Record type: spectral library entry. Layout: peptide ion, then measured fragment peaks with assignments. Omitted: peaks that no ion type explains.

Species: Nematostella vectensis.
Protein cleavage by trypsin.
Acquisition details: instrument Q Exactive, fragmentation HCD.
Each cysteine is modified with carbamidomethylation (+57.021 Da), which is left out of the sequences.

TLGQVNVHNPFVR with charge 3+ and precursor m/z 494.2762
110.072(0.15) [immonium H]; 120.081(0.47) [immonium F]; 158.093(0.20) [y1-NH3]; 175.120(0.13) [y1]; 186.088(0.35) [int GQ]
186.124(0.09) [int VN-CO]; 187.145(1.00) [a2]; 214.119(0.09) [int VN]; 215.140(0.17) [b2]; 518.310(0.15) [y4]
632.354(0.15) [y5]; 633.840(0.19) [y11(2+)]; 769.412(0.21) [y6]; 868.483(0.07) [y7]; 982.524(0.12) [y8]
ID confidence: 0.99

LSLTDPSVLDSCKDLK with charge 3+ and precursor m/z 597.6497
129.103(0.45) [y1-H2O]; 130.087(0.15) [y1-NH3]; 147.113(0.29) [y1]; 173.129(0.93) [a2]; 183.114(0.15) [b2-H2O]
201.124(0.76) [b2]; 215.140(0.38) [int LT]; 260.198(0.52) [y2]; 284.162(0.19) [int PSV]; 296.198(0.15) [b3-H2O]
631.329(1.00) [y11(2+)]; 688.841(0.18) [y12(2+)]; 739.360(0.27) [y13(2+)]; 750.382(0.17) [y6]; 865.412(0.30) [y7]
978.492(0.43) [y8]; 1261.656(0.33) [y11]
ID confidence: 0.99

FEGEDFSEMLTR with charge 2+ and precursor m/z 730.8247
102.056(0.05) [immonium E]; 120.081(1.00) [immonium F]; 175.119(0.07) [y1]; 187.072(0.05) [int EG]; 187.145(0.04) [int LT-CO]
215.139(0.06) [int LT]; 249.124(0.46) [a2]; 276.169(0.05) [y2]; 277.119(0.28) [b2]; 334.141(0.09) [b3]
389.251(0.04) [y3]; 520.296(0.06) [y4]; 649.337(0.05) [y5]; 736.368(0.18) [y6]; 883.436(0.14) [y7]
998.468(0.18) [y8]; 1127.508(0.05) [y9]; 1184.530(0.35) [y10]
ID confidence: 0.99

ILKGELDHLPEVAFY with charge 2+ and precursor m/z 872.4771
120.081(1.00) [immonium F]; 136.076(0.18) [immonium Y]; 182.082(0.27) [y1]; 191.119(0.24) [int AF-CO]; 199.181(0.47) [a2]
219.113(0.27) [int AF]; 227.103(0.30) [int PE]; 227.176(0.22) [b2]; 326.172(0.36) [int PEV]; 329.150(0.65) [y2]
397.210(0.24) [int PEVA]; 544.277(0.13) [int PEVAF]; 623.348(0.30) [b11(2+)]; 672.881(0.31) [b12(2+)]; 708.402(0.50) [b13(2+)]
725.354(0.25) [y6]; 781.938(0.13) [b14(2+)]; 782.438(0.15) [b14(2+)+i]; 906.509(0.14) [b8]; 1019.593(0.62) [b9]
1245.690(0.11) [b11]; 1344.757(0.16) [b12]; 1389.669(0.12) [y12]; 1415.796(0.34) [b13]
ID confidence: 0.99